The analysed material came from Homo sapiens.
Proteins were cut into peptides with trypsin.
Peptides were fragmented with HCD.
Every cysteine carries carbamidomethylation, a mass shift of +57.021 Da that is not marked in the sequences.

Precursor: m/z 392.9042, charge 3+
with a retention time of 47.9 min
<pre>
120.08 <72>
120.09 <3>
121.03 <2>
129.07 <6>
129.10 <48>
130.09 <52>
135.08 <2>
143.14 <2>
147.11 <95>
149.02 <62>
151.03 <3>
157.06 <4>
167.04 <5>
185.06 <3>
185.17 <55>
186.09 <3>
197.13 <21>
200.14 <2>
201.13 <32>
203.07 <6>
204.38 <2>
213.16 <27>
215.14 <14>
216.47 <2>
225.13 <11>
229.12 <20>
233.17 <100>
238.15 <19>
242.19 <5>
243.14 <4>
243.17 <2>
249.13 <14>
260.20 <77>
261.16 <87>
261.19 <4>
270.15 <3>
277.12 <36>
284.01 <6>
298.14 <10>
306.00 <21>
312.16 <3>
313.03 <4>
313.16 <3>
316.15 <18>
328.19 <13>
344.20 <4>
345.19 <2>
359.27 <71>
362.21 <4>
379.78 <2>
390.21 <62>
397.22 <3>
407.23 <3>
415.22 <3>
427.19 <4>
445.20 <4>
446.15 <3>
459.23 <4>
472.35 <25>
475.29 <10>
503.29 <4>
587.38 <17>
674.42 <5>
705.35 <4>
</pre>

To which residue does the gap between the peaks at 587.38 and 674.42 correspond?
A difference of 87.04 is observed; it matches serine (S), residue mass 87.03.

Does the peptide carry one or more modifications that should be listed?
The answer is no.

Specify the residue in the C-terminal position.
K, lysine.

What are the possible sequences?
LFEISDIVIK
Match confidence: 0.99

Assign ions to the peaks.
immonium F = 120.08; y1-H2O = 129.10; y1-NH3 = 130.09; y1 = 147.11; internal-SD-H2O = 185.06; internal-IV-CO = 185.17; internal-IS = 201.13; internal-SD = 203.07; internal-IV = 213.16; internal-EI-CO = 215.14; internal-EI-H2O = 225.13; internal-DI = 229.12; a2 = 233.17; y2-H2O = 242.19; internal-EI = 243.14; y2-NH3 = 243.17; internal-FE-CO = 249.13; y2 = 260.20; b2 = 261.16; internal-FE = 277.12; internal-ISD-H2O = 298.14; internal-ISD = 316.15; internal-DIV = 328.19; y3 = 359.27; a3 = 362.21; b3 = 390.21; internal-SDIV = 415.22; y4 = 472.35; a4 = 475.29; b4 = 503.29; y5 = 587.38; y6 = 674.42; b6 = 705.35

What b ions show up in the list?
b2, b3, b4 and b6.

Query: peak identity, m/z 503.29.
The identity of the m/z 503.29 peak is b4: the first 4 residues (LFEI), charge 1+.